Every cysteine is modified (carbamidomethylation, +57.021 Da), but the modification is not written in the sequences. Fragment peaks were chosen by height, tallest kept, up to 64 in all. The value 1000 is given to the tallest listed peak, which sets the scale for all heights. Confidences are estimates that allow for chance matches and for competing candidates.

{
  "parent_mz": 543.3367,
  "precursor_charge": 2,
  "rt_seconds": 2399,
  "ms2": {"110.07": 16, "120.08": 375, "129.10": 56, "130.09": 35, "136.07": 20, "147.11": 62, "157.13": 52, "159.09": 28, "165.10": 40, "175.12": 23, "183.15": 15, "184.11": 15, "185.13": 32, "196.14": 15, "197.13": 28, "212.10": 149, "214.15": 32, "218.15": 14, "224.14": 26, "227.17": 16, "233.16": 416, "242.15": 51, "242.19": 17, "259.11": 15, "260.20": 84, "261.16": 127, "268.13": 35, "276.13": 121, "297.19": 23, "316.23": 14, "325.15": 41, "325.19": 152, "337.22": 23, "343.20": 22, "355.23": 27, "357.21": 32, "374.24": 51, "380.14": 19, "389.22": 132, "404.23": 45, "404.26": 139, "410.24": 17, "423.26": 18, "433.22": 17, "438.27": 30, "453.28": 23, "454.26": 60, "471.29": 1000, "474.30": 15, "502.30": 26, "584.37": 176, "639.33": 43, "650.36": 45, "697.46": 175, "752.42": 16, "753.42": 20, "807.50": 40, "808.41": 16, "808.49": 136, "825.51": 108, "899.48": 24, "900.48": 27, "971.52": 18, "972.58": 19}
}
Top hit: LFQLIPNLK, probability 0.99
Mods: none
Formula: C53H88N12O12
Error: -5.2 ppm
Matched intensity: 79%
Bonds covered: 8 of 8
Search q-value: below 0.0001
Precursor neutral mass: 1084.659 Da
Order not shown by the fragments: none
Peak assignments: imm F (120.08); y1-H2O (129.10); y1-NH3 (130.09); y1 (147.11); internal PN-CO (184.11); internal PN (212.10); internal QL-CO (214.15); internal LI (227.17); a2 (233.16); internal QL (242.15); y2-H2O (242.19); y2 (260.20); b2 (261.16); internal FQ (276.13); internal IPN (325.19); internal QLI (355.23); y3-NH3 (357.21); y3 (374.24); b3 (389.22); internal LIPN (438.27); y4-H2O (453.28); y4-NH3 (454.26); y4 (471.29); a4 (474.30); b4 (502.30); y5 (584.37); y6 (697.46); y7-NH3 (808.49); y7 (825.51); y8 (972.58)
Likely interfering peptide: LAFITDYLK, charge 2, m/z 542.31; its peaks: b2 (185.13); y3 (423.26); y5 (639.33); y6 (752.42); y7 (899.48)

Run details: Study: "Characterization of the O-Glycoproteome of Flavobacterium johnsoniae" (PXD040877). The specimen is from Flavobacterium johnsoniae UW101. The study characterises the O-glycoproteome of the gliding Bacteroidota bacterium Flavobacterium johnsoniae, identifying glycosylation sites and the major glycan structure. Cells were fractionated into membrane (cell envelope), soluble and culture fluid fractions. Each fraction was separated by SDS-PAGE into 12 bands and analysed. The sample: strain: UW101; material: soluble fraction; extract: SDS-PAGE gel bands, trypsin digest. Enzyme: trypsin. Instrument used: Orbitrap Fusion Lumos.